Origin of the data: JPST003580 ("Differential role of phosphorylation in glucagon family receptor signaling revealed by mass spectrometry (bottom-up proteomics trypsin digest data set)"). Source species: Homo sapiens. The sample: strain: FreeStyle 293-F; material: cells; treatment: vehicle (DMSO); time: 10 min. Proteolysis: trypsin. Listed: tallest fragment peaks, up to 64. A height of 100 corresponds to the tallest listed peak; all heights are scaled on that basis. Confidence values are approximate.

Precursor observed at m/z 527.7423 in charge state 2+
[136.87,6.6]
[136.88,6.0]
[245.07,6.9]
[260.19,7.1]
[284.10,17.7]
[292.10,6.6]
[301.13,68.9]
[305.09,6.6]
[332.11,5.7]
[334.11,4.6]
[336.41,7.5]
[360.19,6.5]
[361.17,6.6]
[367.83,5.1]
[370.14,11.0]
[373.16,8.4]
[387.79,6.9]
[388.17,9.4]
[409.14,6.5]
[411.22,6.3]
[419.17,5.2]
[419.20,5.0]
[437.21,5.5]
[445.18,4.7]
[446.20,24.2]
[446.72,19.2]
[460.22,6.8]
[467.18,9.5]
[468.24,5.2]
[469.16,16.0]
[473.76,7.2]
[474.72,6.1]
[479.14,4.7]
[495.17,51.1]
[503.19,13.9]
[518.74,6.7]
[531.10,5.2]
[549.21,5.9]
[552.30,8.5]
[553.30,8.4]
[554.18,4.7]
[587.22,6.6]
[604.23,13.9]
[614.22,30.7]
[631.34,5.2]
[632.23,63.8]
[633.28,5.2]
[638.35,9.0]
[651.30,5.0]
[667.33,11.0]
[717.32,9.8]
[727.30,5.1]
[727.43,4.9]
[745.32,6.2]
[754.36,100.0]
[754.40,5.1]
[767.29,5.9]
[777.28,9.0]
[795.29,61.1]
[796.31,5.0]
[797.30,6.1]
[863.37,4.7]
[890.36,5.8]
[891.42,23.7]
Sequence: YHSDEYIK (very strong, 99%)
Elemental formula: C48H67N11O16; Monoisotopic mass: 1053.4767 Da; Mass error: -6.3 ppm; Intensity explained: 60%; Bond coverage: 6 of 7; Protein: Histone deacetylase 2 (HDAC2, Q92769); Residues: 68-75; Organism: Homo sapiens; Neutral mass: 1053.470 Da; Order taken from the database: I7-K8
Annotation: y2 260.19 | y4 552.30 | y5 667.33 | y6 754.36 | y7 891.42 | b2 301.13 | b3 388.17 | b4 503.19 | b5 632.23 | b6 795.29 | y7-18^2 437.21 | b5-18 614.22 | b6-18 777.28 | b7-18 890.36 | a5 604.23 | a6 767.29 | prec-18^2 518.74 | int. DE 245.07 | int. SDEY 495.17